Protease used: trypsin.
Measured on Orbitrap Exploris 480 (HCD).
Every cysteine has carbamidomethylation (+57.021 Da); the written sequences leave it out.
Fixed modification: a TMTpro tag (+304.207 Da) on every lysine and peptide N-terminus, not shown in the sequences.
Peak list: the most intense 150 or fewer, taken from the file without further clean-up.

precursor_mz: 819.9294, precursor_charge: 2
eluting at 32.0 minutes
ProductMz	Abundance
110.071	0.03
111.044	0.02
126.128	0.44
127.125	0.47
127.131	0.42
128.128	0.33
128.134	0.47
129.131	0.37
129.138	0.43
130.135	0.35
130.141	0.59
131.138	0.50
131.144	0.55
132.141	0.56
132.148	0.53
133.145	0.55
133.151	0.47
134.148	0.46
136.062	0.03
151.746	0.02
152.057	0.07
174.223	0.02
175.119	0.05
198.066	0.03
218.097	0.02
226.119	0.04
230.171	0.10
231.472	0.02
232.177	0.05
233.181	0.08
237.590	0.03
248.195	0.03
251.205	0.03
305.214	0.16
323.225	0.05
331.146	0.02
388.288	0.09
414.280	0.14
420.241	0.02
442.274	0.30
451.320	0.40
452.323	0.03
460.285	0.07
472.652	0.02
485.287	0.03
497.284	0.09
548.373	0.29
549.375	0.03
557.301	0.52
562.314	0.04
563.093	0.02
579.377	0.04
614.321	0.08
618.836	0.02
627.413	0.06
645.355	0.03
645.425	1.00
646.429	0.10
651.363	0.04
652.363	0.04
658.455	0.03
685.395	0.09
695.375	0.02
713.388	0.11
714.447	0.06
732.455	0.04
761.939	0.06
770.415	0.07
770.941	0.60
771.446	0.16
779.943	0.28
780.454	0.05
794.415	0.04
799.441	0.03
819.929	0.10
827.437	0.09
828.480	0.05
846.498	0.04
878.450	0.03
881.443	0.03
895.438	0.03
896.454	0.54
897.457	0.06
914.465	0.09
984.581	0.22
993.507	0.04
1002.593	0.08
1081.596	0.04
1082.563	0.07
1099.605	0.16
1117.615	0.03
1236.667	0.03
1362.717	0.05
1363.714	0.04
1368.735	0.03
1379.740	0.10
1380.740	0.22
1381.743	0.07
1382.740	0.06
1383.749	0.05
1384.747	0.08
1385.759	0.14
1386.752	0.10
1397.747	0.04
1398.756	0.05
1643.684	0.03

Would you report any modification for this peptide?
Yes. To report: phosphorylation on S6.

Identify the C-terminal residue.
Lysine, i.e. K.

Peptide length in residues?
Residues: 9.

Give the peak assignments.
[(110.071, "immonium H"), (126.128, "tag reporter"), (127.125, "tag reporter"), (127.131, "tag reporter"), (128.128, "tag reporter"), (128.134, "tag reporter"), (129.131, "tag reporter"), (129.138, "tag reporter"), (130.135, "tag reporter"), (130.141, "tag reporter"), (131.138, "tag reporter"), (131.144, "tag reporter"), (132.141, "tag reporter"), (132.148, "tag reporter"), (133.145, "tag reporter"), (133.151, "tag reporter"), (134.148, "tag reporter"), (305.214, "cleaved tag"), (420.241, "b1"), (451.320, "y1"), (452.323, "y1 13C"), (548.373, "y2"), (549.375, "y2 13C"), (557.301, "b2"), (627.413, "y3-18"), (645.425, "y3"), (646.429, "y3 13C"), (714.447, "y4-98"), (770.415, "b4"), (770.941, "prec-98(2+)"), (771.446, "prec-98(2+) 13C"), (794.415, "y4-18"), (799.441, "a5"), (819.929, "prec(2+)"), (827.437, "b5"), (896.454, "b6-98"), (897.457, "b6-98 13C"), (984.581, "y7-98"), (993.507, "b7-98"), (1082.563, "y7")]

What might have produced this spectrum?
DHNVGS(ph)PPK
Chance of being right: 99%

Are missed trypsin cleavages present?
Zero missed sites.

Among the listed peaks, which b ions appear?
b1, b2, b4 and b5.

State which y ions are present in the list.
y1, y2, y3 and y7.

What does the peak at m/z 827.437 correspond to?
m/z 827.437 is due to b5, that is, the first 5 residues (DHNVG), charge 1+.